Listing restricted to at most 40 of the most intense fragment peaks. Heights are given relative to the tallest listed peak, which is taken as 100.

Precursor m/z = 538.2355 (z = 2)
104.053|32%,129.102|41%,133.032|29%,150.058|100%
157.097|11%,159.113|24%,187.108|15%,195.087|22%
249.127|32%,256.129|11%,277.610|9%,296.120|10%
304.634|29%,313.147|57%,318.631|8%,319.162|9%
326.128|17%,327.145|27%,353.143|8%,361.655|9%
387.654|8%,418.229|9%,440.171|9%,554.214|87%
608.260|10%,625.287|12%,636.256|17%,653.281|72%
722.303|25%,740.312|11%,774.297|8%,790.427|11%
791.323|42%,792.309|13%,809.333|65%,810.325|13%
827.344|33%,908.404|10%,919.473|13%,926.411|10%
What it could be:
* GHMNNVSSVM: 99%
Modifications: none | Chemical formula: C42H70N14O15S2 | Monoisotopic mass: 1074.4586 Da | Observed mass: 1074.456 Da | Peptide ends: one end was not made by the enzyme
Fragment assignments:
104.053 → immonium M
150.058 → y1
159.113 → VS-CO internal
187.108 → VS internal
195.087 → b2
249.127 → y2
277.610 → b5^2+
318.631 → b6-NH3^2+
326.128 → b3
327.145 → b6^2+
361.655 → b7-H2O^2+
440.171 → b4
554.214 → b5
625.287 → a6
636.256 → b6-NH3
653.281 → b6
722.303 → b7-H2O
740.312 → b7
809.333 → b8-H2O
810.325 → b8-NH3
827.344 → b8
908.404 → b9-H2O
926.411 → b9

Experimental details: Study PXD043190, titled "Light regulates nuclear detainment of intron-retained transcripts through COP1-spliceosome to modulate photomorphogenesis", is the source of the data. organism=Arabidopsis thaliana. Sample conditions: genotype: DCS3 overexpression (HA tag); treatment: immunoprecipitation bait DCS3 (HA tag). The proteins underwent trypsin digestion. These are HCD spectra acquired on Orbitrap Fusion.